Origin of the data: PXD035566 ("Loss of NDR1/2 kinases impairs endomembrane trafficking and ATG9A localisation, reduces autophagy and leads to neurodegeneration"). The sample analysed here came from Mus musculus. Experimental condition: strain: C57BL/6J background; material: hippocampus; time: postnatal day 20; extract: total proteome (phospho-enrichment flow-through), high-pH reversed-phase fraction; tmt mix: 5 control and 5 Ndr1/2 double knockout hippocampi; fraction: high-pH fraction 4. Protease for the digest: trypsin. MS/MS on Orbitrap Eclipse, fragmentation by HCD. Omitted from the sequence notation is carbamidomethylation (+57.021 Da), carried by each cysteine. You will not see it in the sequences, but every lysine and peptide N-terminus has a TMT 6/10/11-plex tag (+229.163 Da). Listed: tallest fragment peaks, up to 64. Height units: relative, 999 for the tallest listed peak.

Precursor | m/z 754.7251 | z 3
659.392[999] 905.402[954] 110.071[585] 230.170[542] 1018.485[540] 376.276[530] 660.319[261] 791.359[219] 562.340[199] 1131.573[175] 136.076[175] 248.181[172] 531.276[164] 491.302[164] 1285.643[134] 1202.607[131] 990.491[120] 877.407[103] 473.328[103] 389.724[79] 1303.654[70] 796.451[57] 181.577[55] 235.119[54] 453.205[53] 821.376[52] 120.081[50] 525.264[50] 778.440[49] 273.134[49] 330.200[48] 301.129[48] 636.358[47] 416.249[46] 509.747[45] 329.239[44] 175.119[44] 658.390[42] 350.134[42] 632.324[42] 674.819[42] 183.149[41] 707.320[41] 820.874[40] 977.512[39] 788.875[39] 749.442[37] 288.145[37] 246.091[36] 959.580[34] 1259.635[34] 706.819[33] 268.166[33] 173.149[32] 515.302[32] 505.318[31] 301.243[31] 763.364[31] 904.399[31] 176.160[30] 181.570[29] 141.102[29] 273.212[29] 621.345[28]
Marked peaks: 110.071 (imm H), 136.076 (imm Y), 230.170 (intact tag), 235.119 (int(HP)), 246.091 (int(MN)), 273.134 (int(YH-CO)), 301.129 (int(YH)), 330.200 (y4++), 376.276 (y1), 389.724 (y5-H2O++), 416.249 (b1), 491.302 (y2), 531.276 (b2), 562.340 (y3), 632.324 (a3), 659.392 (y4), 660.319 (b3), 763.364 (a4), 778.440 (y5-H2O), 791.359 (b4), 796.451 (y5), 877.407 (a5), 905.402 (b5), 990.491 (a6), 1018.485 (b6), 1131.573 (b7), 1202.607 (b8), 1285.643 (b9-H2O), 1303.654 (b9)
Matches:
#1 WDEMNILATYHPADK - 99%
Precursor mass error: -1.0 ppm; Intensity explained: 81%; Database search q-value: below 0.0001; Neutral mass: 2261.153 Da; Residues whose order the peaks leave open: none